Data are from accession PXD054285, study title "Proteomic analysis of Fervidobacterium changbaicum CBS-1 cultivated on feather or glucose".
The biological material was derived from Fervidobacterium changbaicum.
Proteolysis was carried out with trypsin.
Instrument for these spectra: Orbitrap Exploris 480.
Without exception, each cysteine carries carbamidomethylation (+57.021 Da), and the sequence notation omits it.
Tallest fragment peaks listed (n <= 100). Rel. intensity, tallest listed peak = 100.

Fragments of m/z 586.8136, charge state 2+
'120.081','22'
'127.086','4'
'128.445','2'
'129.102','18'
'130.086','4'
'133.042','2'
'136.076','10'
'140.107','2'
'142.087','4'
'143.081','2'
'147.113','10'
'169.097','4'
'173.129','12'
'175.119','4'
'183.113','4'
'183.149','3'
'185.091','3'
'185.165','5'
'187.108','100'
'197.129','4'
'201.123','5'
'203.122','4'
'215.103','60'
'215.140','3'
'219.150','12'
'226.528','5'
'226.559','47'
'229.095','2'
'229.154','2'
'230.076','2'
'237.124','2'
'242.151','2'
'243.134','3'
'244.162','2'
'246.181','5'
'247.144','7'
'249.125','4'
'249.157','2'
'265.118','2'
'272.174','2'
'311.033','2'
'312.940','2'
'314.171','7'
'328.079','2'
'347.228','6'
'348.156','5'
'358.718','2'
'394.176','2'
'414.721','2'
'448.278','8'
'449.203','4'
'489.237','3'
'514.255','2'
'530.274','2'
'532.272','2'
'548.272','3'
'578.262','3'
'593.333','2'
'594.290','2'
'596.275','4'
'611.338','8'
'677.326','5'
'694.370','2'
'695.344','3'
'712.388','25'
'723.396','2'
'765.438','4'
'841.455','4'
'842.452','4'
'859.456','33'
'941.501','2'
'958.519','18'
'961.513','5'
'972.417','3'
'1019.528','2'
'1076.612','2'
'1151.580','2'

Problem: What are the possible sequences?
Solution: DVVFTYTTVK [99%]

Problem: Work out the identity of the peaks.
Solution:
  120.081 F immonium
  129.102 y1-H2O+
  130.086 y1-NH3+
  136.076 Y immonium
  147.113 y1+
  173.129 internal-TV-CO
  183.113 internal-TV-H2O
  187.108 a2+
  201.123 internal-TV
  215.103 b2+
  219.150 internal-VF-CO
  229.154 y2-NH3+
  237.124 internal-TY-CO
  246.181 y2+
  247.144 internal-VF
  249.125 internal-FT
  265.118 internal-TY
  314.171 b3+
  347.228 y3+
  448.278 y4+
  593.333 y5-H2O+
  611.338 y5+
  694.370 y6-H2O+
  712.388 y6+
  859.456 y7+
  941.501 y8-NH3+
  958.519 y8+

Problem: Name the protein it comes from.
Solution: ABC transporter substrate-binding protein (CBS1_04840, A0ABX5QRL8), residues 106 to 115.